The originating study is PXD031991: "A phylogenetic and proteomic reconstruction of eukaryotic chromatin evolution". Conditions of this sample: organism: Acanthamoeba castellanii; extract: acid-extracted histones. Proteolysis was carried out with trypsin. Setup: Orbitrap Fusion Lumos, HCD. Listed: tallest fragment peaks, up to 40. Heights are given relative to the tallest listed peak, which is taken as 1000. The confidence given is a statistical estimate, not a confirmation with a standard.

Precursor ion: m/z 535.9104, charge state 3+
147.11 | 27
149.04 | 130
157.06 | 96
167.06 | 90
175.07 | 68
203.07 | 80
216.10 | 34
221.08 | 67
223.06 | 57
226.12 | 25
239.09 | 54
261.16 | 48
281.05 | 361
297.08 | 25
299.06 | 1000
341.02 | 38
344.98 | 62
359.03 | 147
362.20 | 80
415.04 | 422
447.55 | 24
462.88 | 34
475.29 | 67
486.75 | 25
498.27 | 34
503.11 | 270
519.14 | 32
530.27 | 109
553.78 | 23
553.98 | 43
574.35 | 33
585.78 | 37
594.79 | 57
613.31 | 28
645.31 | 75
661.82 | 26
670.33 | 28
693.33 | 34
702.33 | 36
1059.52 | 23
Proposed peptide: SDNTESM[+15.9949]NHVITNK, 0.98
Mods: oxidation on M7
Molecular formula: C63H104N20O27S
Error: -0.4 ppm
Intensity explained: 22%
Cleavages seen: 10 of 13
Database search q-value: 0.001
Protein: Putative transcriptional regulator, AsnC family (NVIE_029540, A0A060HW21)
Position in protein: 46-59
Neutral mass: 1604.709 Da
Assignments: 530.27 [y9^2], 362.20 [y3], 203.07 [b2], 645.31 [y11^2], 175.07 [a2], 475.29 [y4], 594.79 [y10^2], 261.16 [y2], 585.78 [y10-18^2], 702.33 [y12^2], 498.27 [y9-64^2], 693.33 [y12-18^2], 574.35 [y5], 613.31 [y11-64^2], 670.33 [y12-64^2], 147.11 [y1], 486.75 [y8^2], 1059.52 [y9]